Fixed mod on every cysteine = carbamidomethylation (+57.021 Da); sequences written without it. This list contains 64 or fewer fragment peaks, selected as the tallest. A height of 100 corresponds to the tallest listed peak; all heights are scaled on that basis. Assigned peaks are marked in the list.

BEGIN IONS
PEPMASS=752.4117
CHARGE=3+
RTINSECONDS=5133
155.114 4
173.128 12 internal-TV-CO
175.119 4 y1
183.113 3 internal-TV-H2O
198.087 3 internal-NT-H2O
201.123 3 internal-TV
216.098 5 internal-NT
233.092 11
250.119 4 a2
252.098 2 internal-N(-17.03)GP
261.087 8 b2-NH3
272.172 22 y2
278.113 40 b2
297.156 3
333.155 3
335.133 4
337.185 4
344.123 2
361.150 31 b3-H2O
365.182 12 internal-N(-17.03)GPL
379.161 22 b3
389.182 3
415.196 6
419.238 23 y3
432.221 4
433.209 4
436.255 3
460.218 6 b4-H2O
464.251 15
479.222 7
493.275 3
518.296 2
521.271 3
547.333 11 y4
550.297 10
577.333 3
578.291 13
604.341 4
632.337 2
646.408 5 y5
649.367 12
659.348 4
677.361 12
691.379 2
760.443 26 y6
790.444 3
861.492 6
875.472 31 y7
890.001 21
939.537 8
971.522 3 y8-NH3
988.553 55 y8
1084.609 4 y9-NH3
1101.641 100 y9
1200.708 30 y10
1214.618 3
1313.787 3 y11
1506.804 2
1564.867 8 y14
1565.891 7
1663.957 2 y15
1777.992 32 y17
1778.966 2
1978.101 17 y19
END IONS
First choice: YNTVGGVN(-17.03)GPLVILDNVKFPR (70%)
Measured neutral mass: 2254.213 Da

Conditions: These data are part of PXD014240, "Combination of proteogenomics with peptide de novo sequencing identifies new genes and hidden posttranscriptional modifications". The sample is from Sordaria macrospora. Proteins were subjected to digestion with trypsin.